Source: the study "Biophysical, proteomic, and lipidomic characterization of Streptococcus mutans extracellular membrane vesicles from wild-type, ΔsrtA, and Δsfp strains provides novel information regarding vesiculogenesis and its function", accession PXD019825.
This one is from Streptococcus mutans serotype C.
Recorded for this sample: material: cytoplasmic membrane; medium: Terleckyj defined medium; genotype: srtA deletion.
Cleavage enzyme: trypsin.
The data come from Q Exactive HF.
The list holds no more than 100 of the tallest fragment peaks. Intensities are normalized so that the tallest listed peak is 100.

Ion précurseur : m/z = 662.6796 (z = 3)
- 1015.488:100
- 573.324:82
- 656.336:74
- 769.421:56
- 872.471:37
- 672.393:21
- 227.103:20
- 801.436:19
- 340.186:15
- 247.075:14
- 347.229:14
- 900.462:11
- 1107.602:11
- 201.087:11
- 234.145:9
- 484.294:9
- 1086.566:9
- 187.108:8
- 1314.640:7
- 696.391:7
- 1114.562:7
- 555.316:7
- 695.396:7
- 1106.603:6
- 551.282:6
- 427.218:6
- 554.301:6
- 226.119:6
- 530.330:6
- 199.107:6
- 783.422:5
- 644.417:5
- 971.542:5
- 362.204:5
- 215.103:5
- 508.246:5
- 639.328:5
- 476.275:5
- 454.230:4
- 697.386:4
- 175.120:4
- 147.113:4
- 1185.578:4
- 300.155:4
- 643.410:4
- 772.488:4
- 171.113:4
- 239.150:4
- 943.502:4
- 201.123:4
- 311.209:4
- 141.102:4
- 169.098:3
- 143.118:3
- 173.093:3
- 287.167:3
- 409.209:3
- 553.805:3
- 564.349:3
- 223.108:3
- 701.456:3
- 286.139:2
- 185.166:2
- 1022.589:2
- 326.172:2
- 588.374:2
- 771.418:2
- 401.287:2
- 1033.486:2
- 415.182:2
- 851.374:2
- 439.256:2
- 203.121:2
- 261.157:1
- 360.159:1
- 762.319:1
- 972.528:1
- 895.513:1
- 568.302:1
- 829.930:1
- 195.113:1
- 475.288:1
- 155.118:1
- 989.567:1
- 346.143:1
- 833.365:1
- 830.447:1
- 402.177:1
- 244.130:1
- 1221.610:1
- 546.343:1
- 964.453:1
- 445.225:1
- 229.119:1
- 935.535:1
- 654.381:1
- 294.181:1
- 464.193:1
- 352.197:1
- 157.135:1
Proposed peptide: VRIDGDIMDVAEVPELSK
Conf.: 99%
Molecular formula: C85H144N22O30S; Calculated monoisotopic mass: 1985.0139 Da; Precursor error: +1.5 ppm; Explained intensity: 77%; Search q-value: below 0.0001; From protein: UvrABC system protein A (uvrA, P72481); Position in protein: 178-195; Taxon: Streptococcus mutans; Order taken from the database: V1-D6
Matched peaks:
m/z 147.11: y1
m/z 234.15: y2
m/z 347.23: y3
m/z 476.28: y4
m/z 573.32: y5
m/z 287.17: y5++
m/z 672.39: y6
m/z 801.44: y7
m/z 872.47: y8
m/z 971.54: y9
m/z 1086.57: y10
m/z 656.34: b6
m/z 769.42: b7
m/z 900.46: b8
m/z 1015.49: b9
m/z 508.25: b9++
m/z 1114.56: b10
m/z 1314.64: b12
m/z 555.32: y5-H2O
m/z 654.38: y6-H2O
m/z 783.42: y7-H2O
m/z 239.15: b2-NH3
m/z 143.12: internal VA-CO
m/z 171.11: internal VA
m/z 173.09: internal AE-CO
m/z 187.11: internal DV-CO
m/z 199.11: internal PE-CO
m/z 201.09: internal AE
m/z 201.12: internal LS
m/z 215.10: internal DV
m/z 227.10: internal PE
m/z 229.12: internal ID
m/z 247.08: internal MD
m/z 286.14: internal IDG
m/z 300.16: internal VAE
m/z 326.17: internal EVP
m/z 340.19: internal PEL
m/z 346.14: internal MDV
m/z 360.16: internal DIM
m/z 415.18: internal DVAE
m/z 427.22: internal PELS
m/z 439.26: internal VPEL
Probably co-isolated: LVLTHMPPVPPAGIDPDNHLEILR, 4+, precursor 661.86. Ions: y1 175.12, y3 401.29, y4 530.33, b5 564.35, y5 643.41, b6 695.40, y9 1106.60